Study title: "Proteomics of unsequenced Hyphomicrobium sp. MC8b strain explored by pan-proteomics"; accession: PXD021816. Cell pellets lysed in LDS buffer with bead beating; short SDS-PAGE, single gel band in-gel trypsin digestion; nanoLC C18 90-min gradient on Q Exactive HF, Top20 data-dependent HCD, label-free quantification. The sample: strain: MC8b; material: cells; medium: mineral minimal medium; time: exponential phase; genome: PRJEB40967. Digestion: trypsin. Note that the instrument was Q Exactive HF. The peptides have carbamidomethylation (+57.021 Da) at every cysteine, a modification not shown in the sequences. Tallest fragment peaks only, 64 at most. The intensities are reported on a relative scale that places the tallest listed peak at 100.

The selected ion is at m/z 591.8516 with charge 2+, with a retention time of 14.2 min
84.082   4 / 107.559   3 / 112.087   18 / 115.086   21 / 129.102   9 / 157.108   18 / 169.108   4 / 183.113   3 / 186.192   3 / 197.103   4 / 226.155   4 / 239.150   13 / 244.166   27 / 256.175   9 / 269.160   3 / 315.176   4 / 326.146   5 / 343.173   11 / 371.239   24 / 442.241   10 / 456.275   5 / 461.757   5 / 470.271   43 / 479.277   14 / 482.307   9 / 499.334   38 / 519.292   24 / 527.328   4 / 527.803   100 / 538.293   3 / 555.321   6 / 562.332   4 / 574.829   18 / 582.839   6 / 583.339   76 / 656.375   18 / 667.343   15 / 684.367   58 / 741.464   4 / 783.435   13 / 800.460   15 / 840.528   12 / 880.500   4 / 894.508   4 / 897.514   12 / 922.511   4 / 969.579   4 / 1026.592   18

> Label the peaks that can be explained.
583.339 = precursor-NH3(2+), 684.367 = b6, 470.271 = b8(2+), 499.334 = y4, 244.166 = y2, 371.239 = y6(2+), 112.087 = imm R-NH3, 1026.592 = y9, 656.375 = a6, 667.343 = b6-NH3, 783.435 = b7, 840.528 = y7, 343.173 = b3, 442.241 = b4, 482.307 = y4-NH3, 129.102 = y1-H2O, 256.175 = internal VR, 555.321 = b5, 582.839 = precursor-H2O(2+), 326.146 = b3-NH3, 461.757 = b8-NH3(2+), 197.103 = b2-NH3, 84.082 = imm K-NH3, 922.511 = b8-NH3, 226.155 = y2-H2O, 527.328 = a5, 741.464 = y6, 969.579 = y8, 315.176 = a3, 538.293 = b5-NH3, 269.160 = b5-H2O(2+)

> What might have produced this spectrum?
RGEVIEVRPK 0.99

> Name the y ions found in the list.
y2, y4, y6, y7, y8 and y9.

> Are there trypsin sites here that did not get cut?
1 found, after R1.